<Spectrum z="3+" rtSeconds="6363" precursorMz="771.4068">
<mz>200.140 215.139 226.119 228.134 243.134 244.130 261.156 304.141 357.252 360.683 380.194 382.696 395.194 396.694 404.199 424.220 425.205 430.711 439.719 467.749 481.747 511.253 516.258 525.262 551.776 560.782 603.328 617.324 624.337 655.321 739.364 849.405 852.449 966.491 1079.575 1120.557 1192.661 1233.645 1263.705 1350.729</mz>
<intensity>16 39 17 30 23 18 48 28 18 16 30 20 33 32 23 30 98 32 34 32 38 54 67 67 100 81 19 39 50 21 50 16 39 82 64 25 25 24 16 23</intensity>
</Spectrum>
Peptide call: IEHGAFHGLSALLNLDLSYNK
Chance of being right: 0.99
Runners-up: none
Modifications: none | Formula: C105H162N28O31 | Mass error: +1.1 ppm | Share of listed intensity explained: 82% | Bond coverage: 16 of 20 | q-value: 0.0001 | Species: Bombyx mori | Order not fixed by the main ion series: I1-E2, G4-F6, N20-K21
Annotation:
261.156 y2
424.220 y3
511.253 y4
624.337 y5
739.364 y6
852.449 y7
966.491 y8
1079.575 y9
1192.661 y10
1263.705 y11
1350.729 y12
243.134 b2
380.194 b3
655.321 b6
396.694 b7++
849.405 b8
425.205 b8++
481.747 b9++
525.262 b10++
1120.557 b11
560.782 b11++
1233.645 b12
617.324 b12++
244.130 y2-NH3
516.258 b10-H2O++
551.776 b11-H2O++
215.139 a2
200.140 LN-CO internal
228.134 LN internal

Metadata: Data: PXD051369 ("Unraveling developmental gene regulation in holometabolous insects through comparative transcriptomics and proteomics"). Derived from Bombyx mori. Experimental condition: material: whole animal; time: egg, freshly laid (white); stage: egg. Proteins were subjected to digestion with trypsin. Spectra were recorded on Orbitrap Exploris 480 using HCD fragmentation.